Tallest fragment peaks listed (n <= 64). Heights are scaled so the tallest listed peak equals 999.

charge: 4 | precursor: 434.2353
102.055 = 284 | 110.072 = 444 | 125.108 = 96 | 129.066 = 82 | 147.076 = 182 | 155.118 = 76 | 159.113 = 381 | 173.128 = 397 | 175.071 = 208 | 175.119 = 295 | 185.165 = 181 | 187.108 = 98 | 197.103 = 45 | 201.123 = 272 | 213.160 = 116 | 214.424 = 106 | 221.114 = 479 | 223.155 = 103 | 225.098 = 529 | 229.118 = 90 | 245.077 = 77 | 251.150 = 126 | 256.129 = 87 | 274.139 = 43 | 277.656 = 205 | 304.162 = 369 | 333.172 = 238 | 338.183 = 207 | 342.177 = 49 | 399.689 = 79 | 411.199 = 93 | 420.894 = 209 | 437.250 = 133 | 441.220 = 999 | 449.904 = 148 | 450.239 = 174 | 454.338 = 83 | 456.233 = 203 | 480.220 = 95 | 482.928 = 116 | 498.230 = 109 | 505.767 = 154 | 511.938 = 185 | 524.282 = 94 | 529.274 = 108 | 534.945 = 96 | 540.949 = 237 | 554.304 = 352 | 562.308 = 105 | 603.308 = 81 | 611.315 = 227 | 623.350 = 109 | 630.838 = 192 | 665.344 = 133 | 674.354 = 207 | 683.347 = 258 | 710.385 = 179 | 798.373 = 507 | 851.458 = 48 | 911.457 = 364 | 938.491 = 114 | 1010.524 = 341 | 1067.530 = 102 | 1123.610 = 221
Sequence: LSSVSHIVLDEIHER
Reliability: 99%
PTMs: none | Theoretical neutral mass: 1732.9108 Da | Intensity explained: 87% | Bonds covered: 14 of 14 | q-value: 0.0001 | Protein match: ATP-dependent DNA/RNA helicase DHX36 (Dhx36, Q8VHK9) | Observed mass: 1732.912 Da
Fragment annotation:
102.055	E immonium
110.072	H immonium
147.076	internal SS-CO
159.113	internal SV-CO
173.128	a2
175.071	internal SS
175.119	y1
185.165	internal IV-CO
187.108	internal SV
197.103	internal SH-CO
201.123	b2
213.160	internal IV
221.114	y3^2+
223.155	internal HI-CO
225.098	internal SH
229.118	internal LD
245.077	internal DE
251.150	internal HI
256.129	internal SSV-H2O
274.139	internal SSV
277.656	y4^2+
304.162	y2
333.172	y5-H2O^2+
338.183	internal SHI
342.177	y5^2+
399.689	y6^2+
411.199	internal SVSH
420.894	y10^3+
437.250	internal VSHI
441.220	y3
449.904	y11^3+
450.239	y11^3+ iso1
456.233	y7^2+
482.928	y12^3+
505.767	y8^2+
511.938	y13^3+
540.949	y14^3+
554.304	y4
562.308	y9^2+
611.315	b6
630.838	y10^2+
674.354	y11^2+
683.347	y5
798.373	y6
911.457	y7
1010.524	y8
1123.610	y9

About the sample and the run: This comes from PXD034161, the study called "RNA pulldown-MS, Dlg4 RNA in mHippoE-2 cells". The origin of the sample is Mus musculus. The sample: strain: mHippoE-2; material: hippocampal cell line lysate; extract: RNA pulldown, streptavidin-agarose, biotin elution. The proteins had been digested by trypsin. Instrument: Q Exactive HF.